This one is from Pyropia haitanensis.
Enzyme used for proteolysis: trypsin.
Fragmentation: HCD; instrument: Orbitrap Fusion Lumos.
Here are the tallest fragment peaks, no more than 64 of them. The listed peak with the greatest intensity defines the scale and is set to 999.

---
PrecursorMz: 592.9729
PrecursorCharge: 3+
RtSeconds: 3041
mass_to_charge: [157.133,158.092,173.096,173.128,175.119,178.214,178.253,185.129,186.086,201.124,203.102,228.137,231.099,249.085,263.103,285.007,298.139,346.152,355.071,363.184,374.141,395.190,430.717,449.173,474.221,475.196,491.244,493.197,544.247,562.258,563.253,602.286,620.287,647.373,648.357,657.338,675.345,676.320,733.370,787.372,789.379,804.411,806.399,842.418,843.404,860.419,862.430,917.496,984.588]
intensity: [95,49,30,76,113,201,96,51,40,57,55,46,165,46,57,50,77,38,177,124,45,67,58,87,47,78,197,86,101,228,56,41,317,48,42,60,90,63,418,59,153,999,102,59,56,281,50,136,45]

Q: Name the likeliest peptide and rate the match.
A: M[Oxidation]TAELINAIAIEQGMR (secure)

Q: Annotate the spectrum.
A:
175.119 → y1
363.184 → y3
491.244 → y4
620.287 → y5
733.370 → y6
804.411 → y7
917.496 → y8
449.173 → b4
562.258 → b5
675.345 → b6
789.379 → b7
860.419 → b8
158.092 → y1-NH3
346.152 → y3-NH3
474.221 → y4-NH3
787.372 → y7-NH3
544.247 → b5-H2O
657.338 → b6-H2O
842.418 → b8-H2O
843.404 → b8-NH3
157.133 → internal-AI-CO
185.129 → internal-AI
228.137 → internal-IN

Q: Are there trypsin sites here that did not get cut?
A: The peptide contains none.

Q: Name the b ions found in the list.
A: b4, b5, b6, b7 and b8.